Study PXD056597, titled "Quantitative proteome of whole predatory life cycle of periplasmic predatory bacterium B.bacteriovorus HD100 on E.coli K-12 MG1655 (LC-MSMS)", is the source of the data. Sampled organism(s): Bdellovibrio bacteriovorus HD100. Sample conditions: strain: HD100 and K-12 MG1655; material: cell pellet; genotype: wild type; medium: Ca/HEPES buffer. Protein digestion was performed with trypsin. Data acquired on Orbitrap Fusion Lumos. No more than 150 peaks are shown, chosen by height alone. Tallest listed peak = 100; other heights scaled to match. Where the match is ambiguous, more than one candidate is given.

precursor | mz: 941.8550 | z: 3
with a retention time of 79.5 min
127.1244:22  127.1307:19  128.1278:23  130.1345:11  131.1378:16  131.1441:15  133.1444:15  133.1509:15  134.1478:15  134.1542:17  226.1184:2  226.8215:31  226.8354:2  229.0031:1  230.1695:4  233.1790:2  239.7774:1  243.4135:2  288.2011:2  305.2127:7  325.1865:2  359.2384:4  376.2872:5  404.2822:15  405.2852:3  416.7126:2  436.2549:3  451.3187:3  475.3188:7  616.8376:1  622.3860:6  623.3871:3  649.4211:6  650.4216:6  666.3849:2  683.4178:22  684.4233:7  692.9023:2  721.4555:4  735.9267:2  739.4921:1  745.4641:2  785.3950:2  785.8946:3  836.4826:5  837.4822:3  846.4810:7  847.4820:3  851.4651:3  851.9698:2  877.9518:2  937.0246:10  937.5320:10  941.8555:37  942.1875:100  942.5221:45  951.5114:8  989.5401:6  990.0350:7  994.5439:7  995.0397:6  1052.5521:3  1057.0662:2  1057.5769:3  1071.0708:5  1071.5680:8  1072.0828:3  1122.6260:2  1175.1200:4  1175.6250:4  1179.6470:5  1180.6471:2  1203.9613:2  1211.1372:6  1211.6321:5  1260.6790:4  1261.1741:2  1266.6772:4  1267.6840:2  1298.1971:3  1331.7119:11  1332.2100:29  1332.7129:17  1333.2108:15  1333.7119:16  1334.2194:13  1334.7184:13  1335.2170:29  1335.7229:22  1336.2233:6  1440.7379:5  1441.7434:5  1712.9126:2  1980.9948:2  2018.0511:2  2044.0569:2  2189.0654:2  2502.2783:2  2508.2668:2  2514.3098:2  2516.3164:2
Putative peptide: [TMTpro]-VAFVDDK[TMTpro]SSSGYLYPQVALR [almost certain, 99%]
Mods: a TMTpro tag on the N-terminus and a TMTpro tag on K7 | Calculated mass: 2822.5464 Da | Error: -1.1 ppm | Explained intensity: 66% | Species: Bdellovibrio bacteriovorus | Residues the ladder does not order: Y12-L13, P15-V17, L19-R20
Interpreted peaks:
127.1244 reporter ion
127.1307 reporter ion
128.1278 reporter ion
130.1345 reporter ion
131.1378 reporter ion
131.1441 reporter ion
133.1444 reporter ion
133.1509 reporter ion
134.1478 reporter ion
134.1542 reporter ion
226.1184 internal PQ
288.2011 y2
305.2127 tag ion
325.1865 internal PQV
359.2384 y3
376.2872 a1
404.2822 b1
405.2852 b1 iso1
475.3188 b2
622.3860 b3
623.3871 b3 iso1
666.3849 y6-NH3
683.4178 y6
684.4233 y6 iso1
721.4555 b4
735.9267 b8++
836.4826 b5
837.4822 b5 iso1
846.4810 y7
847.4820 y7 iso1
851.4651 b11++
851.9698 b11++ iso1
937.0246 y14++
937.5320 y14++ iso1
941.8555 parent+++
942.1875 parent+++ iso1
942.5221 parent+++ iso2
951.5114 b6
989.5401 b13++
990.0350 b13++ iso1
994.5439 y15++
995.0397 y15++ iso1
1071.0708 b14++
1071.5680 b14++ iso1
1122.6260 y9
1175.1200 y18++
1175.6250 y18++ iso1
1179.6470 y10
1180.6471 y10 iso1
1266.6772 y11
1267.6840 y11 iso1
1440.7379 y13
1441.7434 y13 iso1